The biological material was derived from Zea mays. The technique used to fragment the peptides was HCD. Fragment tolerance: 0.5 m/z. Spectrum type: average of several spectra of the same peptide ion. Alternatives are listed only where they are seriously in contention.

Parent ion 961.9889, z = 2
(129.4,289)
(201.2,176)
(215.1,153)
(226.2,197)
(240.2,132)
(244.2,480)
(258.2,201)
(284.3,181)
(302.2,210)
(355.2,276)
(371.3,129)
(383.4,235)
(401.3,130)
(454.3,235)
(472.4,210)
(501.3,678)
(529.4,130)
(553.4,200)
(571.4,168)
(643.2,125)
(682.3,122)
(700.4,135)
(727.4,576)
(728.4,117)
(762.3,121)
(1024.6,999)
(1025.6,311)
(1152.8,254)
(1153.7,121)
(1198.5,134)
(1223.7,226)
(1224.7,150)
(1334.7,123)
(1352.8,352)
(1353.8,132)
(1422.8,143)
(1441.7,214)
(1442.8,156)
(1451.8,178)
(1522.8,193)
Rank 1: AETVAVEAKPAEPEPQEK, near certain, 99%
PTMs: none
Molecular formula: C83H135N21O31
Explained intensity: 74%
Stretches of unproven order: A1-E2, P10-E12, P13-E14, P15-K18
Assignments: 501.3 y4 | 727.4 y6 | 1024.6 y9 | 1152.8 y10 | 1223.7 y11 | 1352.8 y12 | 1451.8 y13 | 1522.8 y14 | 762.3 y14 2+ | 201.2 b2 | 302.2 b3 | 401.3 b4 | 472.4 b5 | 571.4 b6 | 700.4 b7 | 1422.8 b14 | 258.2 y2-H2O | 1334.7 y12-H2O | 284.3 b3-H2O | 383.4 b4-H2O | 454.3 b5-H2O | 553.4 b6-H2O | 682.3 b7-H2O | 728.4 y6 13C | 1025.6 y9 13C | 1153.7 y10 13C | 1224.7 y11 13C | 1353.8 y12 13C